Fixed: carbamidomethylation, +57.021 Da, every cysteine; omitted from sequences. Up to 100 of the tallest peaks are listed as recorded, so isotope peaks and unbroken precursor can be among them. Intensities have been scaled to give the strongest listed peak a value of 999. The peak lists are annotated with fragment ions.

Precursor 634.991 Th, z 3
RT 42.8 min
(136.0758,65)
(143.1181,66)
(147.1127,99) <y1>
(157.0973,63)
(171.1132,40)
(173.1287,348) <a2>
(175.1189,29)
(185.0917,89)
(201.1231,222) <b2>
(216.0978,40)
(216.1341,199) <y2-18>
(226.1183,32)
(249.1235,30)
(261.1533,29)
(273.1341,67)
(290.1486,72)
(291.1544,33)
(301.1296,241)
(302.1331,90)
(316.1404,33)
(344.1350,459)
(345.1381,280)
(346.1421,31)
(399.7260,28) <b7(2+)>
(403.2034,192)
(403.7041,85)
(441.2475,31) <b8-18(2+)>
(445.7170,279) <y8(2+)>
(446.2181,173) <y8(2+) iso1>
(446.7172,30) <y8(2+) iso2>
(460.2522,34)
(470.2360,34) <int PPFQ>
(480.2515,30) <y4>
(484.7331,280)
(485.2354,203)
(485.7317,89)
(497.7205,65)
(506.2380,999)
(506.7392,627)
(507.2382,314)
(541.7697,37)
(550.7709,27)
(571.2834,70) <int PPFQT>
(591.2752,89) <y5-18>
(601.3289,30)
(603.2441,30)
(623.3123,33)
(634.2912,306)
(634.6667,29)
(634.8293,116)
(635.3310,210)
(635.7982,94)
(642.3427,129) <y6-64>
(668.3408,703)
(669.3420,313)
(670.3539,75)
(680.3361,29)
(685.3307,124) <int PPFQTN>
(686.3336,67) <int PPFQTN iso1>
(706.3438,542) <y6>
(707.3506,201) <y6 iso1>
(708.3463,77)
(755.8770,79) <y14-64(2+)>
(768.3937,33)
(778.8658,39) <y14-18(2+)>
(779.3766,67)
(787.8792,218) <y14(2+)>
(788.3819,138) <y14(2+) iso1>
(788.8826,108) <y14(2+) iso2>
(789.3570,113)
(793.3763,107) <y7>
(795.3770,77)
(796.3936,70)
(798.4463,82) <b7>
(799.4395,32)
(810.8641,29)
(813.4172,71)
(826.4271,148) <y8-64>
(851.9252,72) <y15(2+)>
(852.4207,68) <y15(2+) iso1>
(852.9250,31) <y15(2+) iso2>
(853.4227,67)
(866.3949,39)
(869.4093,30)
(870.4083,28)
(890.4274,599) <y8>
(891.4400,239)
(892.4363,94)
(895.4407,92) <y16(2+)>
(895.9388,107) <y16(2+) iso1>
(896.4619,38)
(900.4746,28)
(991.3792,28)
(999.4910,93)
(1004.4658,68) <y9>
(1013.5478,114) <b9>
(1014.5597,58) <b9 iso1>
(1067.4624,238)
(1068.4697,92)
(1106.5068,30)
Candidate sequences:
1. LSKPPFQTNPSPEM[Oxidation]VSK	0.99
Chemical formula: C84H135N21O27S | Monoisotopic mass: 1901.9557 Da | Intensity explained: 37% | Taxon: Homo sapiens

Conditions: The material is from Homo sapiens. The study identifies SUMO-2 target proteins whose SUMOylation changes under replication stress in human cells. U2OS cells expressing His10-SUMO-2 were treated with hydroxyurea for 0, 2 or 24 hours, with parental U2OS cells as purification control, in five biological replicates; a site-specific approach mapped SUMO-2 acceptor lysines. Experimental condition: strain: U2OS; treatment: hydroxyurea; time: 24 h; extract: His10-SUMO-2 conjugate purification (denaturing). Protease: trypsin. Fragmentation used: HCD.